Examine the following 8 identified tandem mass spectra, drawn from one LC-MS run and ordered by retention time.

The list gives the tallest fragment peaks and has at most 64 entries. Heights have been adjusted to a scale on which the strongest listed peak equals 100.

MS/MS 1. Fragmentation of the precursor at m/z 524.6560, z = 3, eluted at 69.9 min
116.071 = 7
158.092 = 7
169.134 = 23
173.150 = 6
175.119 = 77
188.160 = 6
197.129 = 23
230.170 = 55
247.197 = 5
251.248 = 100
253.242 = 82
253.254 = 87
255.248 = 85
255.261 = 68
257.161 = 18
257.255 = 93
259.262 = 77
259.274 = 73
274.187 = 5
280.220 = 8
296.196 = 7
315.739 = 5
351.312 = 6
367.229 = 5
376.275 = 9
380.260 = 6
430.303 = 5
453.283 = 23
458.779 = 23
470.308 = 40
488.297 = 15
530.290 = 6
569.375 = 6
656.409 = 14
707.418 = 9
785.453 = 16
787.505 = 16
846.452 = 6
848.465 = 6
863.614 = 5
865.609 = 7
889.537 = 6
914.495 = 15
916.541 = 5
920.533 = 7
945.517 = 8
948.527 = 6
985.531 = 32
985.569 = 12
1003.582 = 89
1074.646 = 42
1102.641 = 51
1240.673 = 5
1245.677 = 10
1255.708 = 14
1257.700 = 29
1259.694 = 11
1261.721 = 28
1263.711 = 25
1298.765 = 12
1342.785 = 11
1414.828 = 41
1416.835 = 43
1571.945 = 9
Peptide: (+229.16)-K(+229.16)AEESVPVVR
Reliability: 0.99
Identified fragments:
* 158.092 = y1-NH3
* 175.119 = y1
* 230.170 = cleaved tag
* 257.161 = y2-NH3
* 274.187 = y2
* 296.196 = int VPV
* 453.283 = y4-NH3
* 458.779 = b4 2+
* 470.308 = y4
* 569.375 = y5
* 656.409 = y6
* 785.453 = y7
* 787.505 = b3
* 914.495 = y8
* 916.541 = b4
* 985.531 = y9
* 985.569 = b5-H2O
* 1003.582 = b5
* 1102.641 = b6
* 1298.765 = b8
* 1571.945 = prec

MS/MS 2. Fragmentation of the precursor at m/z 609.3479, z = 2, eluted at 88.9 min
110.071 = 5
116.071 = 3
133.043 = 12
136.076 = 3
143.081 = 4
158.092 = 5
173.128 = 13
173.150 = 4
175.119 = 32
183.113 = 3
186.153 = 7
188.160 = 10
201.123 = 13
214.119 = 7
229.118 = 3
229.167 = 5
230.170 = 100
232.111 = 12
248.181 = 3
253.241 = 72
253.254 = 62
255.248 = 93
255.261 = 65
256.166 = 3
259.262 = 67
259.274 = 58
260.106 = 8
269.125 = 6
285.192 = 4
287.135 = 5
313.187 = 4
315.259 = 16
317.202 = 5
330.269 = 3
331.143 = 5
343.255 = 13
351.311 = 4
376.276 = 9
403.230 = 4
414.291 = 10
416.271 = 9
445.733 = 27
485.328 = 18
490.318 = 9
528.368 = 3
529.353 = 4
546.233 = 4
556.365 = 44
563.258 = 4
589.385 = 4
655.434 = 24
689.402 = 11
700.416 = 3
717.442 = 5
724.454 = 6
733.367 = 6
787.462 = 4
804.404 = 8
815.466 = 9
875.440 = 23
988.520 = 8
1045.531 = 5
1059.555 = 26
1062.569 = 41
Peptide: (+229.16)-IAAAVC(+57.02)VER
Reliability: 0.99
Identified fragments:
* 133.043 = imm. C(cam)
* 158.092 = y1-NH3
* 175.119 = y1
* 214.119 = int AAA
* 230.170 = cleaved tag
* 287.135 = y2-NH3
* 313.187 = int AAAV
* 315.259 = a1
* 331.143 = int AVC(+57.02)
* 343.255 = b1
* 403.230 = y3
* 414.291 = b2
* 485.328 = b3
* 528.368 = a4
* 546.233 = y4-NH3
* 556.365 = b4
* 563.258 = y4
* 655.434 = b5
* 733.367 = y6
* 804.404 = y7
* 815.466 = b6
* 875.440 = y8

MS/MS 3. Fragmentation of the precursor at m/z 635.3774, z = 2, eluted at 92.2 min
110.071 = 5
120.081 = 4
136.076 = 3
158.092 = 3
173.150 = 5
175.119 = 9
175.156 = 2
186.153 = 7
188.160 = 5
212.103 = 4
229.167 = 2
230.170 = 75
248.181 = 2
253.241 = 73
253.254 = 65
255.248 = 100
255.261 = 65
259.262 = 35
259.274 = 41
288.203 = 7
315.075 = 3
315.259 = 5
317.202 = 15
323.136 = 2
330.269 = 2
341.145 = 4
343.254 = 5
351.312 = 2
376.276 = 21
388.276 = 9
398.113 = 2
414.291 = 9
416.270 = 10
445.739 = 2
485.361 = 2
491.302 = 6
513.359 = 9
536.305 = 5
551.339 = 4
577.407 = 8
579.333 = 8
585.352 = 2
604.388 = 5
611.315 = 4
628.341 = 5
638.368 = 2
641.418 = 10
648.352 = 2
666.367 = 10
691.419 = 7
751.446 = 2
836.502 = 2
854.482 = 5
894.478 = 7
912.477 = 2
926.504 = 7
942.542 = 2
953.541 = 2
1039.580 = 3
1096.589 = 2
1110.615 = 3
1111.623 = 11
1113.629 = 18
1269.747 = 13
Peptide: (+229.16)-SVYSIDK(+229.16)
Reliability: 0.90
Identified fragments:
* 136.076 = imm. Y
* 230.170 = cleaved tag
* 317.202 = b1
* 376.276 = y1
* 388.276 = a2
* 416.270 = b2
* 491.302 = y2
* 551.339 = a3
* 579.333 = b3
* 604.388 = y3
* 638.368 = a4
* 648.352 = b4-H2O
* 666.367 = b4
* 691.419 = y4
* 854.482 = y5
* 894.478 = b6
* 1269.747 = prec

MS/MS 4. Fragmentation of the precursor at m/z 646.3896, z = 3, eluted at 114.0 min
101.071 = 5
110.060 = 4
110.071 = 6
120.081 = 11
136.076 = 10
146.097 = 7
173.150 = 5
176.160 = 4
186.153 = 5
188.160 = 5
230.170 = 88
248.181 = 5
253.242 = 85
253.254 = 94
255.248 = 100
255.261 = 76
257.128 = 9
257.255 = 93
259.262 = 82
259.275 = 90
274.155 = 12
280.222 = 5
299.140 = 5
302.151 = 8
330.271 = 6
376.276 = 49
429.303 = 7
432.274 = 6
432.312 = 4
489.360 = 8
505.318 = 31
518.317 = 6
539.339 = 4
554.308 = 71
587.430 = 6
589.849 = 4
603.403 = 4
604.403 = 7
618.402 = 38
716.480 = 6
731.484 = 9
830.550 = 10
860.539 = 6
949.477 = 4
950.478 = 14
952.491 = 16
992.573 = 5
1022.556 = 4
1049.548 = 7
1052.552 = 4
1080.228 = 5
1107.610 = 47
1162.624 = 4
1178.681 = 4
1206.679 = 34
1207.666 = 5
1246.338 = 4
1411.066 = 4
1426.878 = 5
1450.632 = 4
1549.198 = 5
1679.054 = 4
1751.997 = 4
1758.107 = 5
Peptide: (+229.16)-K(+229.16)FEEDVIIEK(+229.16)
Reliability: 0.99
Identified fragments:
* 120.081 = imm. F
* 230.170 = cleaved tag
* 376.276 = y1
* 432.274 = b3 2+
* 505.318 = y2
* 554.308 = b5 2+
* 587.430 = b1
* 618.402 = y3
* 716.480 = b2-H2O
* 731.484 = y4
* 830.550 = y5
* 992.573 = b4
* 1107.610 = b5
* 1178.681 = a6
* 1206.679 = b6

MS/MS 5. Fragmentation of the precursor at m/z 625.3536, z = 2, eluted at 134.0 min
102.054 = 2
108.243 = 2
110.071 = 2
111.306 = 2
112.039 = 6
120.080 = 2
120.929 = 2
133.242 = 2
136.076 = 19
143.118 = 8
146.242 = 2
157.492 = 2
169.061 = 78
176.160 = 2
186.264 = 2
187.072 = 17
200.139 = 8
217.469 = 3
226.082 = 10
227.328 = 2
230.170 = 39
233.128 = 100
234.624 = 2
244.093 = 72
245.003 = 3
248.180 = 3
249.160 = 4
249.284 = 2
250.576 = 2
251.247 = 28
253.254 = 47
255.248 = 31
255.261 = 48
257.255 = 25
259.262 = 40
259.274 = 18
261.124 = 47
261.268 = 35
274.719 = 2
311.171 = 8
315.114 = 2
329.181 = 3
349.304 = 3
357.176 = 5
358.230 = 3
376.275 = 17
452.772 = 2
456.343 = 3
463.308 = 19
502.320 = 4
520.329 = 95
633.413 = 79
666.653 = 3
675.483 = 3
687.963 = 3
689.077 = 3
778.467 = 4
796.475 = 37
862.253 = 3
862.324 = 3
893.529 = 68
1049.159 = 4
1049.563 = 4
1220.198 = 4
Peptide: (+42.01)-SGGIPYLGSK(+229.16)
Reliability: 0.99
Identified fragments:
* 102.054 = a1
* 136.076 = imm. Y
* 169.061 = b2-H2O
* 187.072 = b2
* 226.082 = b3-H2O
* 230.170 = cleaved tag
* 233.128 = int PY-CO
* 244.093 = b3
* 261.124 = int PY
* 329.181 = a4
* 357.176 = b4
* 376.275 = y1
* 463.308 = y2
* 502.320 = y3-H2O
* 520.329 = y3
* 633.413 = y4
* 778.467 = y5-H2O
* 796.475 = y5
* 893.529 = y6

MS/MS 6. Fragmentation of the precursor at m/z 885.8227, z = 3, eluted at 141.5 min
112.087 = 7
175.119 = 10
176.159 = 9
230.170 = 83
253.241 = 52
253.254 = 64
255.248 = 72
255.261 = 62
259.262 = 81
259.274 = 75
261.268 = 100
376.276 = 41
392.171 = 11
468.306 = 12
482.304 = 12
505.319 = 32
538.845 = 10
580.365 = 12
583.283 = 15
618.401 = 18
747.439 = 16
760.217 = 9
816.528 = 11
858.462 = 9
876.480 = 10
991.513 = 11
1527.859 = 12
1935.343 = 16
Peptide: (+229.16)-K(+229.16)QTFITMENLDEEIEK(+229.16)
Reliability: 0.99
Identified fragments:
* 230.170 = cleaved tag
* 376.276 = y1
* 482.304 = b4 2+
* 505.319 = y2
* 538.845 = b5 2+
* 580.365 = b6-H2O 2+
* 618.401 = y3
* 747.439 = y4
* 816.528 = b3
* 858.462 = y5-H2O
* 876.480 = y5
* 991.513 = y6

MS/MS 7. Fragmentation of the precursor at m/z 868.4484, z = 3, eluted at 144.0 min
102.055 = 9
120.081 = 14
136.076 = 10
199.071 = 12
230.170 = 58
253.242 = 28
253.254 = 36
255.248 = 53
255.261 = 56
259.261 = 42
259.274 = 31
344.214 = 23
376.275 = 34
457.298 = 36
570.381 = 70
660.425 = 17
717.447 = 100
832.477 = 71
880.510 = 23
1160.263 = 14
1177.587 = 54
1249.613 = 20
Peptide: (+229.16)-NILFDTEDAEGSTTYGGNLK(+229.16)
Reliability: 0.90
Identified fragments:
* 102.055 = imm. E
* 120.081 = imm. F
* 136.076 = imm. Y
* 230.170 = cleaved tag
* 344.214 = b1
* 376.275 = y1
* 457.298 = b2
* 570.381 = b3
* 660.425 = y4
* 717.447 = b4
* 832.477 = b5
* 880.510 = y6
* 1177.587 = b8

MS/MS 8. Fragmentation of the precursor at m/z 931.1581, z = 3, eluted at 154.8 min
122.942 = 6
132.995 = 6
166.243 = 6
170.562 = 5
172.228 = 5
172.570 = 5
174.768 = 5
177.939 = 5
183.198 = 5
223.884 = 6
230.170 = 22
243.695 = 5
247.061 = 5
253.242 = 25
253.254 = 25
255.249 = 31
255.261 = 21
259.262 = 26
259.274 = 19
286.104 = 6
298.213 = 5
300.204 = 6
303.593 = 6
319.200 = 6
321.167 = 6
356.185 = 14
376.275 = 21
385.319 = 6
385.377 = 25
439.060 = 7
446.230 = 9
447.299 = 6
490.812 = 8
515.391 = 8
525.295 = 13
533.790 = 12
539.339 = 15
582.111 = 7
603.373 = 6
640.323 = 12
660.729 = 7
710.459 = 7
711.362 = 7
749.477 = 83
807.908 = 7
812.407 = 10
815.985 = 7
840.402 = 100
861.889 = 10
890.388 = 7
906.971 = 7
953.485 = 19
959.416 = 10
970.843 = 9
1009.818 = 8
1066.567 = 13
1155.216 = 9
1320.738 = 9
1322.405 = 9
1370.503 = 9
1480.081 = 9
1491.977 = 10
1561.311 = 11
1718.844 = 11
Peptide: (+229.16)-ASHDAEILLMSTDSINDPLYK(+229.16)
Reliability: 0.90
Identified fragments:
* 230.170 = cleaved tag
* 356.185 = b5 2+
* 376.275 = y1
* 525.295 = b3
* 533.790 = b8 2+
* 539.339 = y2
* 640.323 = b4
* 711.362 = b5
* 749.477 = y4
* 812.407 = a6
* 840.402 = b6
* 953.485 = b7
* 1066.567 = b8

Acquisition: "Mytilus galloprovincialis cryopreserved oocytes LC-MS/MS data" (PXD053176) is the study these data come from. Taxon: Mytilus galloprovincialis. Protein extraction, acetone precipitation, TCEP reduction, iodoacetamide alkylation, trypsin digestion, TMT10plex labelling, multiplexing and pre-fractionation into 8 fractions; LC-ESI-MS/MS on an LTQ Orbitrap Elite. Sample conditions: material: oocytes; multiplexed conditions: seawater control, DMSO 1.5 M, ethylene glycol 1.5 M, each cryoprotectant with flash freezing or monitored slow freezing; fraction: 4. The proteins underwent trypsin digestion. The instrument was LTQ Orbitrap Elite.